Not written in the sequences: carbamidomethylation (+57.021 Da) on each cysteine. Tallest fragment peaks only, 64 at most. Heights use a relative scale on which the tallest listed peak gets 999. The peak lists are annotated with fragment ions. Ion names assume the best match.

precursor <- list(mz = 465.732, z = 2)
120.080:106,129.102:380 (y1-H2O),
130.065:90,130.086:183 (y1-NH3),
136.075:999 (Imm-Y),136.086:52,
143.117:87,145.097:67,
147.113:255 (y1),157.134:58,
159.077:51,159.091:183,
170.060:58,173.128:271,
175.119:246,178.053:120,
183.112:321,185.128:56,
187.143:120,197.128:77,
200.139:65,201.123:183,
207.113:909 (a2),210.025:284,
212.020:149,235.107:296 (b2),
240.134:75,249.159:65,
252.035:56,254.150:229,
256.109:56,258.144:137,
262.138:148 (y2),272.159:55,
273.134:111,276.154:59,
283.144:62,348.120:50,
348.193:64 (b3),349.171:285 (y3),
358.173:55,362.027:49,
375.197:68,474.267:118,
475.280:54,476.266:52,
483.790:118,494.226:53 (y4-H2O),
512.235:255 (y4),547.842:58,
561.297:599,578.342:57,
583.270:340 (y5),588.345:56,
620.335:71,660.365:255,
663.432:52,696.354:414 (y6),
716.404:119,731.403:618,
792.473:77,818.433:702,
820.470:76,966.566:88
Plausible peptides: {"AYLAYSDK": "99%"}
Modifications: none
Share of listed intensity explained: 40%
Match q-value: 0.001
Neutral mass: 929.449 Da
Specificity: one end was not made by the enzyme
Residues whose order the peaks leave open: A1-Y2

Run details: Digestion of the proteins employed trypsin. For these measurements the instrument was Q Exactive and fragmentation was done by HCD.